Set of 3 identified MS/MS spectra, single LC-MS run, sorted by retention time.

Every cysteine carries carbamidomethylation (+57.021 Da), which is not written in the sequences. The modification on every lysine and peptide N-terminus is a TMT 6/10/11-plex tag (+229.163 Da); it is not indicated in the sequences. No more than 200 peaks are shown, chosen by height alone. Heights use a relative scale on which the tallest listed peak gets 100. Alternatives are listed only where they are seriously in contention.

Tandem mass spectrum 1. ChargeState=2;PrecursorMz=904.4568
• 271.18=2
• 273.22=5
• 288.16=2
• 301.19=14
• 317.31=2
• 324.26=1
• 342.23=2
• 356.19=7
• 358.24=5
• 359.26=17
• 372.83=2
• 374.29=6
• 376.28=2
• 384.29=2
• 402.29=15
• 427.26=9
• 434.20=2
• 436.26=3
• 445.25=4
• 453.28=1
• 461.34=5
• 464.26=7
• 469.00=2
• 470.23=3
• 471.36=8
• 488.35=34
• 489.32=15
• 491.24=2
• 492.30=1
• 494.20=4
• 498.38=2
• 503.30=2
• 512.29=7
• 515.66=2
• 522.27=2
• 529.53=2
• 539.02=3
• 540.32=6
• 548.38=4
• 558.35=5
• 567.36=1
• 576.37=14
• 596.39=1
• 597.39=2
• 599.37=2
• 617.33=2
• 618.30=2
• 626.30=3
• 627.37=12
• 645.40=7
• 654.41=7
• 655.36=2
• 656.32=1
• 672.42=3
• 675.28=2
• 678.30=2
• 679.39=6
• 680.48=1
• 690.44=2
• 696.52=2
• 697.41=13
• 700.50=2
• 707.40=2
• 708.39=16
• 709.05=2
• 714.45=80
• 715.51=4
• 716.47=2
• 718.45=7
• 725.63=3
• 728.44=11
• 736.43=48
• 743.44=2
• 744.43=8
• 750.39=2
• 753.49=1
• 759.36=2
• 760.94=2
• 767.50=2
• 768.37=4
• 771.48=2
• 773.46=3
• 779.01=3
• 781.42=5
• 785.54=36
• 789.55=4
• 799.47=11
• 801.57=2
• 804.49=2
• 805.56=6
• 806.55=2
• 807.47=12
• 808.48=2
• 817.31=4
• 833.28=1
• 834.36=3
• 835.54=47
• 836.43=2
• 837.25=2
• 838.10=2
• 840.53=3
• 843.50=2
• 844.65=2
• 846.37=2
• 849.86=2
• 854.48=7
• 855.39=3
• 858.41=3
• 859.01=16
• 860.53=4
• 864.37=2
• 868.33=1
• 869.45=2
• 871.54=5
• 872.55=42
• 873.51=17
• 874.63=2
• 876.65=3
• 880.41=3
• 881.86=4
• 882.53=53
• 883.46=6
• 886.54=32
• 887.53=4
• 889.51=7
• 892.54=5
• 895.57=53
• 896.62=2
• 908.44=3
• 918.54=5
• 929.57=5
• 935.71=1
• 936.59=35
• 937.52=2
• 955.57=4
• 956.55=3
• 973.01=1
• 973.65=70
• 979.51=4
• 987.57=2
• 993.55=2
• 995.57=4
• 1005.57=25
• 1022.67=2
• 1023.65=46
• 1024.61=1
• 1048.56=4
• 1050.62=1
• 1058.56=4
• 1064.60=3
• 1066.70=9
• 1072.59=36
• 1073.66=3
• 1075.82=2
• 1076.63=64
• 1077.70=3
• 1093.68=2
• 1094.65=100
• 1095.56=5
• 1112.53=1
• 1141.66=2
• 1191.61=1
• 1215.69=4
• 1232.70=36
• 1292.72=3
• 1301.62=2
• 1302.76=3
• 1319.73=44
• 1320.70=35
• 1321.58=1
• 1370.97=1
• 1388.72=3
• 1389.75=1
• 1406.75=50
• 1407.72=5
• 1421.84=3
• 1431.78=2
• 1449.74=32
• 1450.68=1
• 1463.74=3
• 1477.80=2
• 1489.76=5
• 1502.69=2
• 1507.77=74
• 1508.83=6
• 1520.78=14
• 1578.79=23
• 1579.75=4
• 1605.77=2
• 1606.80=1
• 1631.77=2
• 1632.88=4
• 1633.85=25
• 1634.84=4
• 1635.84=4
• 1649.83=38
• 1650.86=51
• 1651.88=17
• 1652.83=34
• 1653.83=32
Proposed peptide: ATSSCVTSAPEEALR
Confidence in the match: 99%
Theoretical neutral mass: 1806.8985 Da; Error: +0.3 ppm; Organism: Homo sapiens; Precursor neutral mass: 1806.899 Da; Order not shown by the fragments: P10-E11
Ion assignments: y3 359.26, y4 488.35, y6 714.45, y7 785.54, y8 872.55, y9 973.65, y10 1072.59, y11 1232.70, y12 1319.73, y13 1406.75, y14 1507.77, b1 301.19, b2 402.29, b4 576.37, b5 736.43, b6 835.54, b7 936.59, b8 1023.65, b9 1094.65, b12 1449.74, b13 1520.78, b14 1633.85, y5-H2O 599.37, y6-H2O 696.52, y6-NH3 697.41, y7-H2O 767.50, y8-H2O 854.48, y9-H2O 955.57, y11-NH3 1215.69, y13-H2O 1388.72, y14-H2O 1489.76, b2-H2O 384.29, b4-H2O 558.35, b5-H2O 718.45, b7-H2O 918.54, b8-H2O 1005.57, b9-H2O 1076.63, b12-H2O 1431.78, a1 273.22, a2 374.29, a3 461.34, a4 548.38, a5 708.39, a6 807.47, a8 995.57, a9 1066.70, a11 1292.72, prec-H2O^2 895.57, y6 iso1 715.51, b6 iso1 836.43, y8-H2O iso1 855.39, y8 iso1 873.51, b7 iso1 937.52, b8 iso1 1024.61, y10 iso1 1073.66, b9-H2O iso1 1077.70, b9 iso1 1095.56, y13 iso1 1407.72, b12 iso1 1450.68, y14 iso1 1508.83, b14 iso1 1634.84

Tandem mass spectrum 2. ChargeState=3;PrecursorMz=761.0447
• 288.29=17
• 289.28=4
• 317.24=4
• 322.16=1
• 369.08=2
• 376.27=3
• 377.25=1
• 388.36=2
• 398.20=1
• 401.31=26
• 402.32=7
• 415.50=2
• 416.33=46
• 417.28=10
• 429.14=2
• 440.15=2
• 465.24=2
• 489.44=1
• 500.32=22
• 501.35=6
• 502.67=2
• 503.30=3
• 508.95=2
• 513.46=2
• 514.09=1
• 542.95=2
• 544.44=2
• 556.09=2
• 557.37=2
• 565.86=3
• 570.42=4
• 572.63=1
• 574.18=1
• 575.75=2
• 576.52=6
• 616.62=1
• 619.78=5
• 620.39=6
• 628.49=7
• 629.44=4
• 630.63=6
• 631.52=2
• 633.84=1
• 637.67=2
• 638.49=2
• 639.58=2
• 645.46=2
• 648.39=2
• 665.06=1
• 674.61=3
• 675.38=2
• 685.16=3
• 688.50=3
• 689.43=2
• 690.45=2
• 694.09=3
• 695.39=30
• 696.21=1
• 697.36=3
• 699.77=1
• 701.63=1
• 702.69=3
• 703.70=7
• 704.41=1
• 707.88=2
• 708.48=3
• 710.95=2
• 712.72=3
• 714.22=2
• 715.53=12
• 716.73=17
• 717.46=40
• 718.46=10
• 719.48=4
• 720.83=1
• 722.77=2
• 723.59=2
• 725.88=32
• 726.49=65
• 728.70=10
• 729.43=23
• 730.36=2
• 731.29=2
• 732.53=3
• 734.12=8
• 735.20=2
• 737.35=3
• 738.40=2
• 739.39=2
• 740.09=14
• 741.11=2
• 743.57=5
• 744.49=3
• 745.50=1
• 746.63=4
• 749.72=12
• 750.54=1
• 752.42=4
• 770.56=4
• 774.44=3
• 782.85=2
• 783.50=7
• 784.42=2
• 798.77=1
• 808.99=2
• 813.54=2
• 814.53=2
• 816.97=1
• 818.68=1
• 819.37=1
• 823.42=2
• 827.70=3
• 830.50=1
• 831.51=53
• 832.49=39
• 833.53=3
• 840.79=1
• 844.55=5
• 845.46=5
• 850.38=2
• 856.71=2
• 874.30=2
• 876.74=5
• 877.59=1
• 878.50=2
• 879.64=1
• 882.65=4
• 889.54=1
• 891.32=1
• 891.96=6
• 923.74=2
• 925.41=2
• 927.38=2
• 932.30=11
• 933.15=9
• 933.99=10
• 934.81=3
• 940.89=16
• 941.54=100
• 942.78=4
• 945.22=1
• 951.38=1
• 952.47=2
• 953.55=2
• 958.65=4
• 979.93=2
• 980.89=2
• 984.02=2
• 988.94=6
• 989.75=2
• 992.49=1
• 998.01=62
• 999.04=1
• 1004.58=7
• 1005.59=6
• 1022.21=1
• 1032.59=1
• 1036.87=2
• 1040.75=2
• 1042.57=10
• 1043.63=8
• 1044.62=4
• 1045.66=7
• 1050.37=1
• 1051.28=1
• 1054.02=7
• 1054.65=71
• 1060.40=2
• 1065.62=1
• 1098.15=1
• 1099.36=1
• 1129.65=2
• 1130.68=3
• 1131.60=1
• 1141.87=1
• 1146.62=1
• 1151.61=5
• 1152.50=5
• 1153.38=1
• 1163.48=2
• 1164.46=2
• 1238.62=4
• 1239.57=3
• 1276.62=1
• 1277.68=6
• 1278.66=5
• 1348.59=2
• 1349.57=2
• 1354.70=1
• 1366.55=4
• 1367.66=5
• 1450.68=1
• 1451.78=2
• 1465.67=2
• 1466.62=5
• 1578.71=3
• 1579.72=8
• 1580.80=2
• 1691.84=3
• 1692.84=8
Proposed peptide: SVPGFNPDSM(+15.99)CESQVIIR
Confidence in the match: 99%
Theoretical neutral mass: 2280.1081 Da; Error: +1.8 ppm; Organism: Homo sapiens; Precursor neutral mass: 2280.112 Da; Order not shown by the fragments: P3-G4, P7-D8
Ion assignments: y2 288.29, y3 401.31, y4 500.32, y5 628.49, y6 715.53, y7 844.55, y8 1004.58, y9 1151.61, y9^2 576.52, y10 1238.62, y12^2 725.88, b1 317.24, b2 416.33, b4 570.42, b5 717.46, b6 831.51, b9 1130.68, b9^2 565.86, b10 1277.68, b15^2 940.89, b17^2 1054.02, b15-H2O^2 932.30, y3 iso1 402.32, b2 iso1 417.28, y4 iso1 501.35, y5 iso1 629.44, b5 iso1 718.46, b9 iso1 1131.60, y10 iso1 1239.57, b10 iso1 1278.66

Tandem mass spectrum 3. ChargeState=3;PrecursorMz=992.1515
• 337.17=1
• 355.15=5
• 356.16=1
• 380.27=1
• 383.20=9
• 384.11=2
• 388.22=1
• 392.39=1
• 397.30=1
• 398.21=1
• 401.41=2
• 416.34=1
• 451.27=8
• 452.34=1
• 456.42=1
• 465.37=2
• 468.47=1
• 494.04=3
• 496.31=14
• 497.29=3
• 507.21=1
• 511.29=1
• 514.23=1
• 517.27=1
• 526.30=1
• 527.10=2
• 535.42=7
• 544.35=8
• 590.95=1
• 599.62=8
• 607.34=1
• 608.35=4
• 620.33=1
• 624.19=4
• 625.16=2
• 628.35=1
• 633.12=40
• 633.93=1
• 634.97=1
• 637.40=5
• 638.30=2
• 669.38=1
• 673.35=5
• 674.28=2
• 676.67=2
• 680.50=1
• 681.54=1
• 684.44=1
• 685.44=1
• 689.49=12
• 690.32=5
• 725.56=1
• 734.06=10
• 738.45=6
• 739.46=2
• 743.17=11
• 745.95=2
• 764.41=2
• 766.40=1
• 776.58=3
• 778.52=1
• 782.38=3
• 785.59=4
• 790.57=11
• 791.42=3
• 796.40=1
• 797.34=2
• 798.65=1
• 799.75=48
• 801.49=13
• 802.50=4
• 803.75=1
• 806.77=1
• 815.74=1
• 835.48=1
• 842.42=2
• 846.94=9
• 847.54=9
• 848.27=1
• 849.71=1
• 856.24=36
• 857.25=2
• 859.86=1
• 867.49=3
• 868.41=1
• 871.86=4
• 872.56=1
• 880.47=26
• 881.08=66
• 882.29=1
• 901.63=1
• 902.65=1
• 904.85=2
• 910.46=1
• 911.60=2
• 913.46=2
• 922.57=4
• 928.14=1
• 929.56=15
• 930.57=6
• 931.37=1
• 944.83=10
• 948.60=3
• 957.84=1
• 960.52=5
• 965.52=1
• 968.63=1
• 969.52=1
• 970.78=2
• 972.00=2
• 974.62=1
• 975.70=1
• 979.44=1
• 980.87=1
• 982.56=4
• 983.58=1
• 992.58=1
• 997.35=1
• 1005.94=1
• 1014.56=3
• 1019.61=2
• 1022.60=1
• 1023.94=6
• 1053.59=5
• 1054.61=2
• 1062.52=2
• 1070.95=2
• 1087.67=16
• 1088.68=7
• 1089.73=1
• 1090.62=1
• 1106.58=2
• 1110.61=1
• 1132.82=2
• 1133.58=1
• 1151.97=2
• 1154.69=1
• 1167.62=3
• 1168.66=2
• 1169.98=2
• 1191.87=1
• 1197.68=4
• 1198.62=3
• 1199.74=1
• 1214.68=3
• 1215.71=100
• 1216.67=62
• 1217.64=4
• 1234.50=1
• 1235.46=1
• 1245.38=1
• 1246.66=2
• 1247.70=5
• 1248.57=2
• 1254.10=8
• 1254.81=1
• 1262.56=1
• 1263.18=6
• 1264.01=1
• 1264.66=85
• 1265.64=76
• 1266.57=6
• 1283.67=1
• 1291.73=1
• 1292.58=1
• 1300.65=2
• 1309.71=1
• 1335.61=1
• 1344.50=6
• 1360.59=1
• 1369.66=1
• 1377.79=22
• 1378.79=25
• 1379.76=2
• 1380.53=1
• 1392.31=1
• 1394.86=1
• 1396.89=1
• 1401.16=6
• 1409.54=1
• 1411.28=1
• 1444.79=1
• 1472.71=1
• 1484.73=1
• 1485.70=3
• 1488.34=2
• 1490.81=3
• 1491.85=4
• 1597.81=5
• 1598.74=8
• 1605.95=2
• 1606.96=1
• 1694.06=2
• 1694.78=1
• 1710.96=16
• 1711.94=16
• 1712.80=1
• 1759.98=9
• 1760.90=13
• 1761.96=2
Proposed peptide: GEQEQQGTQPGDILPNADETWYLR
Confidence in the match: 99%
Theoretical neutral mass: 2973.4307 Da; Error: +0.7 ppm; Organism: Homo sapiens; Precursor neutral mass: 2973.433 Da; Order not shown by the fragments: G1-Q3, G7-T8, P10-D12, Y22-R24
Ion assignments: y3 451.27, y4 637.40, y5 738.45, y6 867.49, y7 982.56, y8 1053.59, y9 1167.62, y10 1264.66, y10^2 633.12, y11 1377.79, y11^2 689.49, y12 1490.81, y12^2 745.95, y15 1759.98, y15^2 880.47, y16^2 944.83, b3 544.35, b4 673.35, b5 801.49, b6 929.56, b9 1215.71, b12^2 743.17, b13 1597.81, b13^2 799.75, b14 1710.96, b14^2 856.24, y10-NH3 1247.70, b6-H2O 911.60, b9-H2O 1197.68, b12-H2O^2 734.06, b13-H2O^2 790.57, b14-H2O^2 846.94, b8 or y19^2 1087.67, y3 iso1 452.34, y4 iso1 638.30, b4 iso1 674.28, y5 iso1 739.46, b5 iso1 802.50, y6 iso1 868.41, b6 iso1 930.57, y7 iso1 983.58, y9 iso1 1168.66, b9 iso1 1216.67, y10-NH3 iso1 1248.57, y10 iso1 1265.64, b14 iso1 1711.94

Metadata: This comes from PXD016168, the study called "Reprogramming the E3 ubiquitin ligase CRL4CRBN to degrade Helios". The sample was prepared from Homo sapiens. Proteolysis was carried out with trypsin. Fragmentation by CID; spectra measured on Orbitrap Fusion Lumos. Fragments were measured at unit resolution, so match them within 0.5 m/z.